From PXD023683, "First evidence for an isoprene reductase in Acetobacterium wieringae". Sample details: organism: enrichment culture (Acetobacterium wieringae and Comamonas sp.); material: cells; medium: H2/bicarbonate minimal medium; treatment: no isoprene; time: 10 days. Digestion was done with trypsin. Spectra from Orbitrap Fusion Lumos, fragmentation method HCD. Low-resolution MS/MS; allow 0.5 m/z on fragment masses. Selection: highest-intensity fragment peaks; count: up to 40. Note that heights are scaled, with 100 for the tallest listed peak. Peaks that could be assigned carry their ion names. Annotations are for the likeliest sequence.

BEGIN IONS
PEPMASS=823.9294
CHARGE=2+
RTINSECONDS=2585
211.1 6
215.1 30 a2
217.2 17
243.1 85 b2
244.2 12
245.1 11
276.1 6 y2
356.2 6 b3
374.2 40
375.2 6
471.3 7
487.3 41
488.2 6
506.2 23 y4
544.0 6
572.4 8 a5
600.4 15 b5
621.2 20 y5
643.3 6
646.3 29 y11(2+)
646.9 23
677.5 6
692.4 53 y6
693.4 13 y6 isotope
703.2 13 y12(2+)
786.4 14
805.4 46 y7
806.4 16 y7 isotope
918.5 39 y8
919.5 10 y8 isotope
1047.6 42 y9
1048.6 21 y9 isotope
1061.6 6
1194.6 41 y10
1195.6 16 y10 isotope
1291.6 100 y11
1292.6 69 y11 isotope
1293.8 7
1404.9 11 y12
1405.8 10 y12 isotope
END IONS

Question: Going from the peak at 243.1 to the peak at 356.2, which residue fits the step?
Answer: Gap 113.1: leucine or isoleucine (L/I), residue mass 113.1.

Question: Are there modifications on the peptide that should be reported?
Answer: No, there is none to report.

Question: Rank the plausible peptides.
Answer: LELPFELIADTEEK
Match confidence: firm, 99%
Other candidates: none

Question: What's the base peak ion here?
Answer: The peak at m/z 1291.6 comes from y11, that is, the last 11 residues (PFELIADTEEK), charge 1+.

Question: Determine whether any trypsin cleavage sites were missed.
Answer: None.

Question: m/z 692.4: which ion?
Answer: At m/z 692.4 the ion is y6, which denotes the last 6 residues (ADTEEK), charge 1+.

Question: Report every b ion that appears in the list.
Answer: b2, b3 and b5.